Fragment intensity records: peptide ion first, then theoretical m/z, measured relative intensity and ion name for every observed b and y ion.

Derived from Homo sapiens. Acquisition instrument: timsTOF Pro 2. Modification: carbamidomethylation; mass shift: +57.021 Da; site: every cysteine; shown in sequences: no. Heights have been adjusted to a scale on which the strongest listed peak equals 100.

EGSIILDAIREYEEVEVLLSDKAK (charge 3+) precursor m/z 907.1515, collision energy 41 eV
346.245 20 y3
387.187 96 b4
461.272 100 y4
500.271 91 b5
548.304 59 y5
615.851 20 y11^2
661.388 64 y6
728.383 89 b7
745.380 23 b13^2
774.472 43 y7
873.540 50 y8
961.017 36 y16^2
996.536 75 y17^2
1002.583 36 y9
1054.050 88 y18^2
1110.592 80 y19^2
1167.134 18 y20^2
1295.702 43 y23^2

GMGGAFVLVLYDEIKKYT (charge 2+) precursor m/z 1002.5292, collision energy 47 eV
246.091 22 b3
283.129 15 y2
303.112 17 b4
374.149 11 b5
411.224 100 y3
521.218 8 b6
539.319 61 y4
620.286 76 b7
652.403 7 y5
733.370 51 b8
781.445 15 y6
832.439 38 b9
896.472 55 y7
945.523 41 b10
1059.536 32 y8
1172.620 52 y9
1223.613 5 b12
1271.688 61 y10
1352.656 6 b13
1384.772 26 y11
1465.740 14 b14
1483.841 38 y12
1630.909 21 y13

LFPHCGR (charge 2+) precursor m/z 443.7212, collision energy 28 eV
392.171 58 y3
495.271 35 b4
529.230 100 y4
626.283 61 y5
773.351 11 y6

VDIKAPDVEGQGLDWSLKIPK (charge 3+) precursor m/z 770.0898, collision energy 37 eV
244.166 11 y2
328.187 44 b3
357.250 66 y3
436.274 30 y7^2
456.282 37 b4
484.258 47 b9^2
485.345 9 y4
493.787 25 y8^2
512.769 26 b10^2
527.319 61 b5
550.329 23 y9^2
576.798 48 b11^2
578.840 37 y10^2
598.429 13 y5
605.309 21 b12^2
671.380 25 y12^2
685.461 21 y6
739.398 12 b7
785.435 9 y14^2
812.404 9 b15^2
838.467 24 b8
871.540 49 y7
891.475 100 y16^2
926.994 53 y17^2
967.509 11 b9
976.510 24 b18^2
986.567 11 y8
991.041 26 y18^2
1024.531 9 b10
1033.052 35 b19^2
1047.583 10 y19^2
1081.578 10 b20^2
1099.651 26 y9
1105.097 50 y20^2
1156.672 22 y10
1437.722 9 b14

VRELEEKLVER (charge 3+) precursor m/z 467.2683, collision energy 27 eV
304.162 48 y2
385.219 37 b3
387.229 45 y6^2
403.230 39 y3
498.303 32 b4
499.287 48 b8^2
516.314 100 y4
548.822 21 b9^2
627.346 31 b5
644.409 40 y5
756.389 43 b6
773.452 32 y6
884.484 15 b7
902.494 21 y7
997.568 25 b8
1144.621 6 y9

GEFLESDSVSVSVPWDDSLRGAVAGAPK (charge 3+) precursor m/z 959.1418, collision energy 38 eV
334.140 44 b3
443.261 19 y5
447.224 72 b4
513.806 39 y11^2
571.320 63 y12^2
576.266 55 b5
663.298 46 b6
721.873 50 y14^2
770.399 34 y15^2
778.325 48 b7
819.934 23 y16^2
863.450 100 y17^2
865.357 44 b8
912.984 37 y18^2
956.500 68 y19^2
964.426 27 b9
1006.034 48 y20^2
1026.605 27 y11
1049.550 86 y21^2
1051.458 41 b10
1107.063 19 y22^2
1150.526 18 b11
1150.579 94 y23^2
1215.101 40 y24^2
1217.082 55 b23^2
1237.558 21 b12
1271.643 39 y25^2
1336.627 49 b13
1345.177 27 y26^2
1539.791 22 y15

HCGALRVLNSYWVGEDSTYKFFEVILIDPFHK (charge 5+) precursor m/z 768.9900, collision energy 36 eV
264.650 84 y4^2
284.172 32 y2
355.118 100 b3
378.706 46 y6^2
397.708 25 b7^2
426.155 59 b4
431.240 66 y3
491.790 73 y8^2
528.293 44 y4
554.788 85 b10^2
636.319 25 b11^2
643.320 34 y5
729.359 30 b12^2
756.404 30 y6
794.409 46 b7
807.404 32 b14^2
869.488 95 y7
982.572 16 y8
1105.010 16 b19^2
1271.631 29 b11
1457.711 40 b12

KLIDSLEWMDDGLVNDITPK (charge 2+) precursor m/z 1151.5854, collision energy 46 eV
345.213 49 y3
470.297 34 b4
670.413 100 b6
799.456 95 b7
956.541 61 y9
1116.576 51 b9
1231.603 76 b10
1632.757 71 y14

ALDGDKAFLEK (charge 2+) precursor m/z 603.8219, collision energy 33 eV
536.308 76 y4
607.345 24 y5
735.440 41 y6
907.488 100 y8
1022.515 41 y9

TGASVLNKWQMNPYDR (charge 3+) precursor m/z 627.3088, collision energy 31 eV
290.146 12 y2
317.146 20 b4
416.214 9 b5
453.209 43 y3
529.298 18 b6
543.291 39 b10^2
550.262 64 y4
619.293 100 y9^2
643.341 9 b7
664.305 60 y5
676.314 43 y10^2
732.856 76 y11^2
782.390 42 y12^2
795.345 24 y6
825.906 57 y13^2
861.425 36 y14^2
889.936 39 y15^2
923.404 20 y7
957.515 54 b9
1109.483 34 y8
1351.621 39 y10
1464.705 8 y11

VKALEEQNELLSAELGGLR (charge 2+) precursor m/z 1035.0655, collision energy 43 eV
299.208 91 b3
345.224 18 y3
402.246 65 y4
515.330 100 y5
541.334 98 b5
644.373 55 y6
670.377 18 b6
715.410 20 y7
798.436 75 b7
802.442 45 y8
912.479 71 b8
915.526 84 y9
1041.521 36 b9
1157.652 18 y11
1267.689 45 b11
1271.695 47 y12
1528.797 89 y14